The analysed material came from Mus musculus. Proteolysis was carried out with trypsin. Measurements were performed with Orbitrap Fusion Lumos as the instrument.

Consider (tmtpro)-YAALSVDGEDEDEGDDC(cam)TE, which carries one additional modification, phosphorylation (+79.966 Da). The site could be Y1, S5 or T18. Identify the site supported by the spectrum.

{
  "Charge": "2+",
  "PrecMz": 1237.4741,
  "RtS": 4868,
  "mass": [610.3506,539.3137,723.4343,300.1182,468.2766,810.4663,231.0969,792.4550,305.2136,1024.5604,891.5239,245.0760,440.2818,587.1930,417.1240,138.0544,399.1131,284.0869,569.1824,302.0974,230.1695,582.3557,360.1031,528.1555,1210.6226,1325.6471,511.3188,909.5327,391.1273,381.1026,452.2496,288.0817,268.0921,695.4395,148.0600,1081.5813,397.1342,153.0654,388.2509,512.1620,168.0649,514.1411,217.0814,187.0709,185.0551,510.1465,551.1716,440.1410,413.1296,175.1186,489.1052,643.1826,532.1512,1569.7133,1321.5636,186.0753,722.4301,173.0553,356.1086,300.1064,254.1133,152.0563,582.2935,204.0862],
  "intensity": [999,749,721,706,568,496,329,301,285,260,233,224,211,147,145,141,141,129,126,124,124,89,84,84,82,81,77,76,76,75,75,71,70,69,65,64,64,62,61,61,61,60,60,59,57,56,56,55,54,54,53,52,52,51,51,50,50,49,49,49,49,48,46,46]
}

The modification is located at T18, i.e. (tmtpro)-YAALSVDGEDEDEGDDC(cam)T(ph)E. Checked against b5 at 810.4663, b7 at 1024.5604 and b9 at 1210.6226: T18 fits, no fit for S5. b2 at 539.3137, b3 at 610.3506 and b4 at 723.4343 can be explained by T18 but not by Y1.

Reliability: 99%
Peak annotations: {"148.0600": "y1", "489.1052": "y3", "468.2766": "b1", "539.3137": "b2", "610.3506": "b3", "723.4343": "b4", "810.4663": "b5", "909.5327": "b6", "1024.5604": "b7", "1081.5813": "b8", "1210.6226": "b9", "1325.6471": "b10", "1569.7133": "b12", "231.0969": "y2-H3PO4", "391.1273": "y3-H3PO4", "792.4550": "b5-H2O", "891.5239": "b6-H2O", "440.2818": "a1", "511.3188": "a2", "582.3557": "a3", "695.4395": "a4", "173.0553": "DG internal", "187.0709": "GE internal", "217.0814": "ED-CO internal", "245.0760": "ED internal", "284.0869": "DGE-H2O internal", "288.0817": "GDD internal", "302.0974": "DGE internal", "360.1031": "DED internal", "417.1240": "DGED internal", "305.2136": "tag ion"}